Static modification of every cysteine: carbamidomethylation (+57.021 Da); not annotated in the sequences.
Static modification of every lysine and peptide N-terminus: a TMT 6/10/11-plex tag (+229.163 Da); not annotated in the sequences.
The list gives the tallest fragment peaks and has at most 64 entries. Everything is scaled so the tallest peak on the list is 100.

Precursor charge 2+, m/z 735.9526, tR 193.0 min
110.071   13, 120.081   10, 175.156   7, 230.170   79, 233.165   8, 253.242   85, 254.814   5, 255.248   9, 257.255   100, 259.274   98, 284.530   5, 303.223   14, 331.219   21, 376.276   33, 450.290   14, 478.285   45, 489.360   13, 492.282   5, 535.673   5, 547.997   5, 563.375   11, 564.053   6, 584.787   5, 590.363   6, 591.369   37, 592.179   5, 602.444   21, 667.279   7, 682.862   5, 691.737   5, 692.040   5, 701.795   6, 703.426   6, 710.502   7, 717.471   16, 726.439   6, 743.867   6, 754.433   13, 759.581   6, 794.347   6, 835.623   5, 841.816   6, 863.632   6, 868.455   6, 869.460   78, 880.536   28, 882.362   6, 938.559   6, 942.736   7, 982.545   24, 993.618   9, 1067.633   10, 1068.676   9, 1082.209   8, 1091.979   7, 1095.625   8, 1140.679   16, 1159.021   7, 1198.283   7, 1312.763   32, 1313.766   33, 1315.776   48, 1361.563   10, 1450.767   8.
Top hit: TFLYDLLK, 99%
Theoretical neutral mass: 1469.8899 Da; Matched intensity: 44%; Cleavages seen: 7 of 7; Source protein: EF-hand domain-containing protein (MGAL_10B008306, A0A8B6GEP1); Organism: Mytilus galloprovincialis
Identified fragments:
110.071   13 [unknown], 120.081   10 [imm. F], 175.156   7 [unknown], 230.170   79 [whole tag], 233.165   8 [unknown], 253.242   85 [unknown], 254.814   5 [unknown], 255.248   9 [unknown], 257.255   100 [unknown], 259.274   98 [unknown], 284.530   5 [unknown], 303.223   14 [a1], 331.219   21 [b1], 376.276   33 [y1], 450.290   14 [a2], 478.285   45 [b2], 489.360   13 [y2], 492.282   5 [unknown], 535.673   5 [unknown], 547.997   5 [unknown], 563.375   11 [a3], 564.053   6 [unknown], 584.787   5 [unknown], 590.363   6 [unknown], 591.369   37 [b3], 592.179   5 [unknown], 602.444   21 [y3], 667.279   7 [unknown], 682.862   5 [unknown], 691.737   5 [unknown], 692.040   5 [unknown], 701.795   6 [unknown], 703.426   6 [unknown], 710.502   7 [unknown], 717.471   16 [y4], 726.439   6 [a4], 743.867   6 [unknown], 754.433   13 [b4], 759.581   6 [unknown], 794.347   6 [unknown], 835.623   5 [unknown], 841.816   6 [unknown], 863.632   6 [unknown], 868.455   6 [unknown], 869.460   78 [b5], 880.536   28 [y5], 882.362   6 [unknown], 938.559   6 [unknown], 942.736   7 [unknown], 982.545   24 [b6], 993.618   9 [y6], 1067.633   10 [a7], 1068.676   9 [unknown], 1082.209   8 [unknown], 1091.979   7 [unknown], 1095.625   8 [b7], 1140.679   16 [y7], 1159.021   7 [unknown], 1198.283   7 [unknown], 1312.763   32 [unknown], 1313.766   33 [unknown], 1315.776   48 [unknown], 1361.563   10 [unknown], 1450.767   8 [unknown].

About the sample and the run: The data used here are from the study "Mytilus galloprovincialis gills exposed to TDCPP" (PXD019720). Species sampled: Mytilus galloprovincialis. Conditions of this sample: run type: fraction series; material: gills; mixed conditions: control, solvent control (acetone) and TDCPP 10 µg/L at 7 and 28 days; extract: high pH reversed-phase peptide fraction; fraction: fraction 8. Digestion enzyme: trypsin. Instrument: LTQ Orbitrap Elite.